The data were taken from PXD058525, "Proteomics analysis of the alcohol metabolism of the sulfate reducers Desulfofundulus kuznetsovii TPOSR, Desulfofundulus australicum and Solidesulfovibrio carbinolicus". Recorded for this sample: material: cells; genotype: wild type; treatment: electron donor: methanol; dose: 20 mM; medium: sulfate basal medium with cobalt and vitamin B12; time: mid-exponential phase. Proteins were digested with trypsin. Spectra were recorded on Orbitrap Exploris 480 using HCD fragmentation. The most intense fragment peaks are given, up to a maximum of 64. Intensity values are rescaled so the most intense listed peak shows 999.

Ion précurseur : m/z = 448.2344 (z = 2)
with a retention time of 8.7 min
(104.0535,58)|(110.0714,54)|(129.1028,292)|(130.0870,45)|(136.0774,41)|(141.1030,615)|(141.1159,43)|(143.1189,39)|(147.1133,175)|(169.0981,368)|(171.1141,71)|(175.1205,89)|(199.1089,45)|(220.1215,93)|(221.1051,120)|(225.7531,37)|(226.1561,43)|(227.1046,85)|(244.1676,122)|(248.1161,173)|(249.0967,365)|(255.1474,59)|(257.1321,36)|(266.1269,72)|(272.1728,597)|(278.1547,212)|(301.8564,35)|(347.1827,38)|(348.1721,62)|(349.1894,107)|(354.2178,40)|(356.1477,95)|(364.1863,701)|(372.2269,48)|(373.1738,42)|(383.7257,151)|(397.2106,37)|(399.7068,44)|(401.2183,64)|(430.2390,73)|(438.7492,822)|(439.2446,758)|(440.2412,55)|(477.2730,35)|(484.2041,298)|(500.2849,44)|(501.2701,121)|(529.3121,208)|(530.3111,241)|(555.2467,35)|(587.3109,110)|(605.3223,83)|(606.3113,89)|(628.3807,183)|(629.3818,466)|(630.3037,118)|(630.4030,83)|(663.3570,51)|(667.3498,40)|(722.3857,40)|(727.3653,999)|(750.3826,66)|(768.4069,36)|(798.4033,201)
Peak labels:
147.1133  y1
244.1676  y2
372.2269  y3
501.2701  y4
727.3653  y6
364.1863  y6(2+)
798.4033  y7
399.7068  y7(2+)
169.0981  b2
129.1028  y1-18
130.0870  y1-17
226.1561  y2-18
354.2178  y3-18
141.1030  a2
356.1477  PEE internal
484.2041  PEEQ internal
Hits:
1. PAPEEQPK - near certain
Chemical formula: C39H62N10O14
Calculated monoisotopic mass: 894.4447 Da
Explained intensity: 39%
Observed mass: 894.454 Da
Order not fixed by the main ion series: P3-E4